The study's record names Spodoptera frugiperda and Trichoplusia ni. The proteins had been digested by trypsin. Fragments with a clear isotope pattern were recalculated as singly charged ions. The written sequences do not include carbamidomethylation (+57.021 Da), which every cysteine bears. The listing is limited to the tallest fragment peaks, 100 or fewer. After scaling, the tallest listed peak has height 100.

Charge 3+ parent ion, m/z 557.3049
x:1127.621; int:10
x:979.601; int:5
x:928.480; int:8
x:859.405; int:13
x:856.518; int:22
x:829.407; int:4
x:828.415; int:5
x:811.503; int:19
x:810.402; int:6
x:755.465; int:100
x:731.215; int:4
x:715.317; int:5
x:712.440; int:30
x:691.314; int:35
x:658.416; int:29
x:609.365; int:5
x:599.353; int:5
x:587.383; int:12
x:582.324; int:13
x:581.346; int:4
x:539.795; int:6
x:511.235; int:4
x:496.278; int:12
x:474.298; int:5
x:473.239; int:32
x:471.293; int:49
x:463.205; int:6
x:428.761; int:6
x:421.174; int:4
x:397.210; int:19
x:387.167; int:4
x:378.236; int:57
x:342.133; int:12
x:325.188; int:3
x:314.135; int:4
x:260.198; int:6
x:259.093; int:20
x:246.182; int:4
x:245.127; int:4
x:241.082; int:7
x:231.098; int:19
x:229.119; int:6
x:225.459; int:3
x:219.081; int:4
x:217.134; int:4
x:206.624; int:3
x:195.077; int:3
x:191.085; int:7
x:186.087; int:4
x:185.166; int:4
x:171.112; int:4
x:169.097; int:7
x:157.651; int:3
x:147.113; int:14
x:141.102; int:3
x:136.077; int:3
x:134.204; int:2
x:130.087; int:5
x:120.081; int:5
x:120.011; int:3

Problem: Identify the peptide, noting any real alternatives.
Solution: M[Oxidation]APFLDPAVIQPQVK
ID confidence: 98%

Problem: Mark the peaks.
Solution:
120.081,Imm-F
130.087,y1-NH3
147.113,y1
191.085,a2
219.081,b2
246.182,y2
325.188,int PQV
397.210,int LDPA
463.205,b4
471.293,y4
473.239,int PFLD
582.324,y5-NH3
599.353,y5
691.314,b6
712.440,y6
811.503,y7
859.405,b8
979.601,y9

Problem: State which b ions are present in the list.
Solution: b2, b4, b6 and b8.

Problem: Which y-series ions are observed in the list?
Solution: y1, y2, y4, y5, y6, y7 and y9.

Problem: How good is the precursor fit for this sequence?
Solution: Calc. m/z 557.3042, error +1.2 ppm.